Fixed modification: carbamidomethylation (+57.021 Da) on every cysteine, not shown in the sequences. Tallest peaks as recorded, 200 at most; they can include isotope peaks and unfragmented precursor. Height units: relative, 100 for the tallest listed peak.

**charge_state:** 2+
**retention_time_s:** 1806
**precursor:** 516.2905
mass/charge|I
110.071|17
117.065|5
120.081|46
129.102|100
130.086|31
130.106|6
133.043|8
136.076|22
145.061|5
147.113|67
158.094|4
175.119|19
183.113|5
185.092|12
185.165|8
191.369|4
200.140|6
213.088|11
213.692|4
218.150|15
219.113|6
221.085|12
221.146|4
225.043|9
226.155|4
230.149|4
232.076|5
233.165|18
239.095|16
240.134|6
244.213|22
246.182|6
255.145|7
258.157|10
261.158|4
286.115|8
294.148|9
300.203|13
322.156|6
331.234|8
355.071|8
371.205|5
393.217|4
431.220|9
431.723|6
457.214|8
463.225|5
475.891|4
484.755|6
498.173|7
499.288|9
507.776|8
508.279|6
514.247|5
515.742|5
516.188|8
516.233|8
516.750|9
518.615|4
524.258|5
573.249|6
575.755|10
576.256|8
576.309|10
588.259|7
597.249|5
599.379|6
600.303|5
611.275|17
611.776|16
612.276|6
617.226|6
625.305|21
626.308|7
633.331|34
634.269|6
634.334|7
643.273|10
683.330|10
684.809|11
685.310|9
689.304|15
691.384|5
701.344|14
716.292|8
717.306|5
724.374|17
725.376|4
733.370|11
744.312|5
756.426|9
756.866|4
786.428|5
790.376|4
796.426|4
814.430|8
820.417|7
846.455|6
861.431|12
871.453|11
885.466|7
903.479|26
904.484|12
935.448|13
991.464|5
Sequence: KGIDDATLAK (firm, 99%)
Molecular formula: C44H78N12O16; Precursor mass error: +0.6 ppm; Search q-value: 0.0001; Species: Entamoeba histolytica; Order taken from the database: D4-A6
Peak labels: 129.102 is y1-H2O; 130.086 is y1-NH3; 130.106 is y1-H2O 13C; 147.113 is y1; 200.140 is y2-H2O; 218.150 is y2; 331.234 is y3; 507.776 is precursor-NH3(2+); 508.279 is precursor-NH3(2+) 13C; 600.303 is b6; 683.330 is b7-H2O; 701.344 is b7; 733.370 is y7; 796.426 is b8-H2O; 814.430 is b8; 846.455 is y8; 885.466 is b9; 903.479 is y9; 904.484 is y9 13C

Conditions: Sample species: Entamoeba histolytica HM-1:IMSS. The sample was digested using trypsin. Instrument = Orbitrap Fusion Lumos.